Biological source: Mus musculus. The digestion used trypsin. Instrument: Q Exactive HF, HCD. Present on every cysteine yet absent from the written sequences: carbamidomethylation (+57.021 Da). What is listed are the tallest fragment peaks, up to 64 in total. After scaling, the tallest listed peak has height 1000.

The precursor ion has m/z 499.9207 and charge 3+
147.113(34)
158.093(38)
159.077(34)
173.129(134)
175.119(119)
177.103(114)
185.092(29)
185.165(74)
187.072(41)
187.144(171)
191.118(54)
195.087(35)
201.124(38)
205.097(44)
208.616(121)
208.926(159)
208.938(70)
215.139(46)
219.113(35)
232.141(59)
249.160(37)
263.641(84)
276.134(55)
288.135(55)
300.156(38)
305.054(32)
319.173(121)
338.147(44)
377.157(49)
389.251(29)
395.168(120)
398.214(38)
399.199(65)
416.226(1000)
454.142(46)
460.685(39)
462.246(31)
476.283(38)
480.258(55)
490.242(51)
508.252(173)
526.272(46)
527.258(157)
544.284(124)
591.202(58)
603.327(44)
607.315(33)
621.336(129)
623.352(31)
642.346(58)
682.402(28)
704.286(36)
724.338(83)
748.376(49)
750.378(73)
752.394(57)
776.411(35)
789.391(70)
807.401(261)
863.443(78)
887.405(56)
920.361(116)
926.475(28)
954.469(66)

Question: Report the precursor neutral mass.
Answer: It comes to 1496.740 Da, via (m/z − 1.00728) × 3.

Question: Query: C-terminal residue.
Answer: It is arginine (R).

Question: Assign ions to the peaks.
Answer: {"y1 +R": 175.119, "y2 +G": 232.141, "y3 +S": 319.173, "y4 +P": 416.226, "y4++": 208.616, "y5 +Q": 544.284, "y7 +GF": 748.376, "b3 +EAH": 338.147, "b4 +G": 395.168, "b5 +I": 508.252, "b6 +L": 621.336, "b7 +E": 750.378, "b8 +G": 807.401, "b9 +F": 954.469, "y1-NH3": 158.093, "y4-H2O": 398.214, "y4-NH3": 399.199, "y5-H2O": 526.272, "y5-NH3": 527.258, "y5-H2O++": 263.641, "b4-H2O": 377.157, "b5-H2O": 490.242, "b6-H2O": 603.327, "b8-H2O": 789.391, "a5": 480.258, "a9": 926.475, "internal EG-CO": 159.077, "internal GF-CO": 177.103, "internal PS": 185.092, "internal EG": 187.072, "internal HG": 195.087, "internal GF": 205.097, "internal FQ": 276.134, "internal LEG": 300.156}

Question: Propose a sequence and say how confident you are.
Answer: EAHGILEGFQPSGR
Posterior probability: 99%

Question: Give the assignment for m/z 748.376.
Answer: m/z 748.376 represents y7, namely the last 7 residues (GFQPSGR), charge 1+.